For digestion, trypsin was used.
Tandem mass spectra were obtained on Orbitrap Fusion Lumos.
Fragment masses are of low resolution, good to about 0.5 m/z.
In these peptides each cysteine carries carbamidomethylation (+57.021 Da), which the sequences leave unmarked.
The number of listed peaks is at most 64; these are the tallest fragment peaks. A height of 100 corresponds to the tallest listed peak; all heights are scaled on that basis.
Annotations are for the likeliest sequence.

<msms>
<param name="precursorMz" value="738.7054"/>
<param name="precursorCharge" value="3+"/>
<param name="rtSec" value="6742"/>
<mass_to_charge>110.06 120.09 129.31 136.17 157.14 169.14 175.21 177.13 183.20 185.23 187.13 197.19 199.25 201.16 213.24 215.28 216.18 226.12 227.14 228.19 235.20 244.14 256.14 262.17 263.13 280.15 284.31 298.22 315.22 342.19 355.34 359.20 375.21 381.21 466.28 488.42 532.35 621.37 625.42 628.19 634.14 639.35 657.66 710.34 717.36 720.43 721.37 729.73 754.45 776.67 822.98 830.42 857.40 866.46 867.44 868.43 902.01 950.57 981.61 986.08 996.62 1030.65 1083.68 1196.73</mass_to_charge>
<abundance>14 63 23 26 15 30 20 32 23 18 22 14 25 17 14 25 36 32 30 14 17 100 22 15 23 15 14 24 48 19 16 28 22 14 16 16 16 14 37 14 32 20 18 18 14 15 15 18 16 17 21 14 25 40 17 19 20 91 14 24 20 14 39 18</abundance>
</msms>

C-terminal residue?
R, that is, arginine.

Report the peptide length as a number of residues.
Number of residues: 20.

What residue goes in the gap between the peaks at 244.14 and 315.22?
A gap of 71.08 fits alanine (A), residue mass 71.04.

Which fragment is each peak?
175.21 y(1); 375.21 y(3); 488.42 y(4); 625.42 y(5); 754.45 y(6); 996.62 y(8); 1083.68 y(9); 1196.73 y(10); 822.98 y(14) 2+; 866.46 y(15) 2+; 902.01 y(16) 2+; 950.57 y(17) 2+; 986.08 y(18) 2+; 244.14 b(2); 315.22 b(3); 717.36 b(7); 157.14 y(1)-H2O; 226.12 b(2)-H2O; 216.18 a(2); 634.14 y(17) 3+ or y(11) 2+; 110.06 immonium H; 120.09 immonium F

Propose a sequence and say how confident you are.
NEAPASFETALSELEHIVTR - secure, 99%